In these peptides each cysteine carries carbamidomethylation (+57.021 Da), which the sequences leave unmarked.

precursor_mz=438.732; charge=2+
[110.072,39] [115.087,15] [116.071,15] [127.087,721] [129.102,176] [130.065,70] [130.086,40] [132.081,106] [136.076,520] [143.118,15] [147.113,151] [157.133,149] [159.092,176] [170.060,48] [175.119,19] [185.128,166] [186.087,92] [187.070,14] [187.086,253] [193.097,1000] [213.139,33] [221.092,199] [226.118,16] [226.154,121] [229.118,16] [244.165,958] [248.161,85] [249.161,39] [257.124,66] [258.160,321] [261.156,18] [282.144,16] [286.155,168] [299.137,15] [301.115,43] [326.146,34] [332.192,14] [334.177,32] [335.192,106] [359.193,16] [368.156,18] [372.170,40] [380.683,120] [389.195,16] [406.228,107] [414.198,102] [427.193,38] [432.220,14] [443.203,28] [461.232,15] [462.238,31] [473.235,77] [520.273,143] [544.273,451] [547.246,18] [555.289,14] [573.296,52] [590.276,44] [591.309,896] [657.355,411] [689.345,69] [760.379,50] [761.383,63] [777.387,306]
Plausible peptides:
  VWANASTK 99%
Mods: none; Elemental formula: C39H61N11O12; Calculated monoisotopic mass: 875.4501 Da; Bonds covered: 7 of 7; Observed mass: 875.449 Da; Residues whose order the peaks leave open: none
Annotation: y6 at 591.31 | a2 at 258.16 | y7 at 777.39 | y1-H2O at 129.10 | immonium W at 159.09 | b2 at 286.16 | y1 at 147.11 | y5 at 520.27 | y7-NH3(2+) at 380.68 | y4 at 406.23 | y3 at 335.19 | y2 at 248.16 | int(ANA) at 257.12 | y6-H2O at 573.30 | y1-NH3 at 130.09 | int(WANA) at 443.20 | y7(2+) at 389.20

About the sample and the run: Proteolysis: trypsin. Note that the data were acquired on Q Exactive HF with HCD fragmentation.